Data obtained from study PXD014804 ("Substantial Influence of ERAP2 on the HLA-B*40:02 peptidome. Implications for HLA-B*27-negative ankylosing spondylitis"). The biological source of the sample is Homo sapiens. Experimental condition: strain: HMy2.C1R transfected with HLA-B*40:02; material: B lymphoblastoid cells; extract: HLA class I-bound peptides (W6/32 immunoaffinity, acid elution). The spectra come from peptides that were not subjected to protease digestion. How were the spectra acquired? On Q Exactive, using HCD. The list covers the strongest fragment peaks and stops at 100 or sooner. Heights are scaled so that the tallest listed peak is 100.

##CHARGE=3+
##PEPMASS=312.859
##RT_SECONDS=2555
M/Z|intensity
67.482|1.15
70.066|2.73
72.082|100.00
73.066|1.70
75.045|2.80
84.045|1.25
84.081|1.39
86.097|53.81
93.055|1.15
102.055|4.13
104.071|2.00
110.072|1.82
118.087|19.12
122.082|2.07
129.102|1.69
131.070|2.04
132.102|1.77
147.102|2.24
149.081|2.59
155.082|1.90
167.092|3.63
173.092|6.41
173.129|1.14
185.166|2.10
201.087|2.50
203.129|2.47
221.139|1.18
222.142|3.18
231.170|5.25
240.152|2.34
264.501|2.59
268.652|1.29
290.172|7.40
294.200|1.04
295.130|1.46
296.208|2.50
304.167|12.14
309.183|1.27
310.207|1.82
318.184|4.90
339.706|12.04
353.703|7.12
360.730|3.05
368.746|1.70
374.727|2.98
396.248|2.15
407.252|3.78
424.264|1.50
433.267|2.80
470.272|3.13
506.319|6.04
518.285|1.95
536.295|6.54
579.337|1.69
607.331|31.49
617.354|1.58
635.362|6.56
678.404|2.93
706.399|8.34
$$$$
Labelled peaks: 72.082 -> Imm-V | 86.097 -> Imm-L/I | 607.331 -> b5 | 118.087 -> y1 | 304.167 -> b5^2 | 706.399 -> b6 | 353.703 -> b6^2 | 536.295 -> internal-EIRH | 173.092 -> a2 | 506.319 -> internal-IRHV | 231.170 -> y2 | 102.055 -> Imm-E | 407.252 -> internal-IRH | 470.272 -> b4 | 678.404 -> a6 | 433.267 -> y7^2 | 201.087 -> b2 | 110.072 -> Imm-H | 368.746 -> y6^2 | 579.337 -> a5 | 424.264 -> y7-H2O^2 | 84.045 -> Imm-E-H2O
Top hit: AEIRHVLV
Reliability: high, 99%
Chemical formula: C42H73N13O11
Theoretical neutral mass: 935.5553 Da
Explained intensity: 74%
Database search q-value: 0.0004
Taxon: Homo sapiens